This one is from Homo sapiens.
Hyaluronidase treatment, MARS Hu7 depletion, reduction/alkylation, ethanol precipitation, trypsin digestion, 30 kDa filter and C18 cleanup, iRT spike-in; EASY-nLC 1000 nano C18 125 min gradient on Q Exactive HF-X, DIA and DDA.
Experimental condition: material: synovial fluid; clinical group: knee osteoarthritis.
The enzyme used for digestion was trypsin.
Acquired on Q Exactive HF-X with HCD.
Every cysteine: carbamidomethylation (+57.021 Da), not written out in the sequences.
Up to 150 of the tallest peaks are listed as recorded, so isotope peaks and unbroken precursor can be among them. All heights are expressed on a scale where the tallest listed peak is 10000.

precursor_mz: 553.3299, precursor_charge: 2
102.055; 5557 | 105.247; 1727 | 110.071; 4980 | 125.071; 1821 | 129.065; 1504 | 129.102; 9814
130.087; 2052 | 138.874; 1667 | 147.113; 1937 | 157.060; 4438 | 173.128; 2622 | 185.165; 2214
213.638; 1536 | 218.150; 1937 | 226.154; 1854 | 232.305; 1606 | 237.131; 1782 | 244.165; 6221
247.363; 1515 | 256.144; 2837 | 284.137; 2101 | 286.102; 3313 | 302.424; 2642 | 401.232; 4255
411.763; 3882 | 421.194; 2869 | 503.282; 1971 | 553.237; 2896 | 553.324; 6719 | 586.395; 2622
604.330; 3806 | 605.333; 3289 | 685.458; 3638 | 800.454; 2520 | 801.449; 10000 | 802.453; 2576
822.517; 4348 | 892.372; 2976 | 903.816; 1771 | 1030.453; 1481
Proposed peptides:
- PWHVTIKPK (confident)
Modified residues: none
Elemental formula: C54H84N14O11
Calculated monoisotopic mass: 1104.6444 Da
Precursor mass error: +0.8 ppm
Share of listed intensity explained: 43%
Cleavages seen: 5 of 8
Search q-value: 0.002
Protein match: Complement C2 (C2, P06681)
Location: 479-487
Organism: Homo sapiens
Specificity: one end was not made by the enzyme
Stretches of unproven order: P1-W2, T5-K7
Peaks accounted for: y1-H2O 129.102, parent²⁺ 553.324, y2 244.165, immonium H 110.071, y7 822.517, y7²⁺ 411.763, y6 685.458, b3 421.194, a2 256.144, y5 586.395, b2 284.137, y1-NH3 130.087, y1 147.113, y2-H2O 226.154